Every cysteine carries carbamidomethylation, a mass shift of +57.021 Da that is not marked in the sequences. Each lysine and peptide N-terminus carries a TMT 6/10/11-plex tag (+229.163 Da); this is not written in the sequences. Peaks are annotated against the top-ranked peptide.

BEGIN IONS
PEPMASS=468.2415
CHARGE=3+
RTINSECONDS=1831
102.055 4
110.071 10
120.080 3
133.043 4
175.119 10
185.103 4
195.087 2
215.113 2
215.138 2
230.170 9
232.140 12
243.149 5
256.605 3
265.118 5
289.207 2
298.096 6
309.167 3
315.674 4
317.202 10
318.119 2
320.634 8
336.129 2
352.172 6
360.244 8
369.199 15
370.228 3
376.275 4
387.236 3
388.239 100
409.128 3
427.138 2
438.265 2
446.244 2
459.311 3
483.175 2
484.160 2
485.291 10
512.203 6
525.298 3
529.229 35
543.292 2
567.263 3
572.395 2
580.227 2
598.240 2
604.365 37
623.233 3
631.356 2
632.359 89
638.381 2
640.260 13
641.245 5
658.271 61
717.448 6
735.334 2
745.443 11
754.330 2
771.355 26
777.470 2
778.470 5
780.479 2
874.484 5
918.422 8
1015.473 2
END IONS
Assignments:
mz,ion
388.239,b2
632.359,b4
658.271,y5
604.365,a4
529.229,y4
771.355,y6
369.199,y3
640.260,y5-H2O
232.140,y2
745.443,b5
485.291,b3
317.202,b1
110.071,H immonium
175.119,y1
230.170,cleaved tag
360.244,a2
918.422,y7
320.634,y5-H2O^2
717.448,a5
352.172,y3-NH3
298.096,internal CH
512.203,y4-NH3
874.484,b6
265.118,y4^2
641.245,y5-NH3
102.055,E immonium
133.043,C(cam) immonium
185.103,y3^2
256.605,y4-NH3^2
120.080,F immonium
409.128,internal ECH-H2O
370.228,b2-H2O
195.087,internal HG
427.138,internal ECH
484.160,internal ECHG
1015.473,y8
289.207,a1
754.330,y6-NH3
215.113,y2-NH3
Ranked matches:
#1 SAPFIECHGR (fairly confident)
Mods: only the fixed ones
Chemical formula: C58[13C]4H96N17[15N]O17S
Precursor mass error: +0.0 ppm
Backbone bonds with an ion: 9 of 9
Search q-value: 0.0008
Observed mass: 1401.703 Da
Residues the ladder does not order: none

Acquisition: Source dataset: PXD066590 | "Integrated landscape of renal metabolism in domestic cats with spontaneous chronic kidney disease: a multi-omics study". In terms of species, the sample is from Felis catus. The sample: material: kidney cortex. The protein sample was treated with trypsin for digestion. The measurements were made on Orbitrap Fusion Lumos.